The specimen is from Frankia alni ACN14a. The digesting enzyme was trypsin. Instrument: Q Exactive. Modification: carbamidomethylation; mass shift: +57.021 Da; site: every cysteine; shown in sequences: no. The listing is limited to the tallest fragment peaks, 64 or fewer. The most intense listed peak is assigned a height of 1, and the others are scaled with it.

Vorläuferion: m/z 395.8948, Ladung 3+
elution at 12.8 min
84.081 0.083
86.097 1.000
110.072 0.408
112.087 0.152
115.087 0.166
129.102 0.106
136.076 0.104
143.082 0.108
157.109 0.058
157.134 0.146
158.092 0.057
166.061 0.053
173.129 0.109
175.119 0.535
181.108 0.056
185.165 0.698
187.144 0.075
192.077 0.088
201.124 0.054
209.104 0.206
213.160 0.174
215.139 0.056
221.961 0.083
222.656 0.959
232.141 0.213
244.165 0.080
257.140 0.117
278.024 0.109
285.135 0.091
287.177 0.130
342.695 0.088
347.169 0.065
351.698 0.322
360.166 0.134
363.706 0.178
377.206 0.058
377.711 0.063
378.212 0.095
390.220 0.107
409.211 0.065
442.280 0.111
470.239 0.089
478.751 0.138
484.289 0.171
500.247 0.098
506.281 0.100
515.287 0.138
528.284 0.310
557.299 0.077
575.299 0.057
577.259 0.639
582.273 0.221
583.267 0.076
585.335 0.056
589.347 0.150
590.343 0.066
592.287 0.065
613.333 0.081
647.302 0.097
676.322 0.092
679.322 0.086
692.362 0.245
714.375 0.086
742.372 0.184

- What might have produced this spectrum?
  * LVRDEELRR (prob. 0.99)

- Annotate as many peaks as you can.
  86.10 imm. L/I; 222.66 y3(2+); 185.17 a2; 175.12 y1; 351.70 y5(2+); 528.28 y8-17(2+); 742.37 b6; 213.16 b2; 484.29 b4; 112.09 imm. R-17; 478.75 y7-17(2+); 287.18 y4(2+); 390.22 prec-17(3+); 506.28 b8(2+); 500.25 int(VRDE); 342.70 y5-18(2+); 714.38 a6; 613.33 b5; 409.21 y6(2+); 157.11 y1-18; 158.09 y1-17; 585.34 a5